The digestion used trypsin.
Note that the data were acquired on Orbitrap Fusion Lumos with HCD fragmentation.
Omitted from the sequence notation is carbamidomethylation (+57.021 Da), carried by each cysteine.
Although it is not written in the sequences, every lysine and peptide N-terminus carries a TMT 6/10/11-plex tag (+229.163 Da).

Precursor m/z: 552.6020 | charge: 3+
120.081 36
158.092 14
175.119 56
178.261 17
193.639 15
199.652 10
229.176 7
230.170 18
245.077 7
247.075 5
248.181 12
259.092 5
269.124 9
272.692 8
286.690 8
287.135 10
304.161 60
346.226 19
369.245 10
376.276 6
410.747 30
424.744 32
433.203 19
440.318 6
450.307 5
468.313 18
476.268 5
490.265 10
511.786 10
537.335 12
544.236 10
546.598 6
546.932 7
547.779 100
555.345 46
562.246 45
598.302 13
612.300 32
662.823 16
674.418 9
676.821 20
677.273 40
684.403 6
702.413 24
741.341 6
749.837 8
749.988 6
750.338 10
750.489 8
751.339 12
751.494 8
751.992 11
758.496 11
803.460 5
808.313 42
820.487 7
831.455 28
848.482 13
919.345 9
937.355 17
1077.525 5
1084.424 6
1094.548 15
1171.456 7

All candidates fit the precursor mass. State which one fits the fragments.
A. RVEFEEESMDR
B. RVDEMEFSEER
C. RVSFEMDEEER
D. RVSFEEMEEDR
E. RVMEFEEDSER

C = RVSFEMDEEER. Matched fragment ions of the b and y series: 4 for A, 8 for B, 19 for C, 10 for D and 6 for E.

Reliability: very strong
Assignments: b7^2 (547.779) | y2 (304.161) | y1 (175.119) | b3-NH3 (555.345) | y4 (562.246) | y6 (808.313) | y5 (677.273) | F immonium (120.081) | b8^2 (612.300) | b5^2 (424.744) | b5-NH3 (831.455) | b4-NH3 (702.413) | b9^2 (676.821) | y3 (433.203) | tag ion (230.170) | b2-NH3 (468.313) | y7 (937.355) | b7 (1094.548) | b1^2 (193.639) | y1-NH3 (158.092) | b5 (848.482) | y4-H2O (544.236) | y2-NH3 (287.135) | b6^2 (490.265) | y7-H2O (919.345) | b3^2 (286.690) | internal DE (245.077) | y9 (1171.456) | parent-H2O^3 M+1 (546.932) | a5 (820.487) | y8 (1084.424) | parent-H2O^3 (546.598) | b10^2 (741.341) | internal MD (247.075) | internal EE (259.092) | b7-NH3 (1077.525)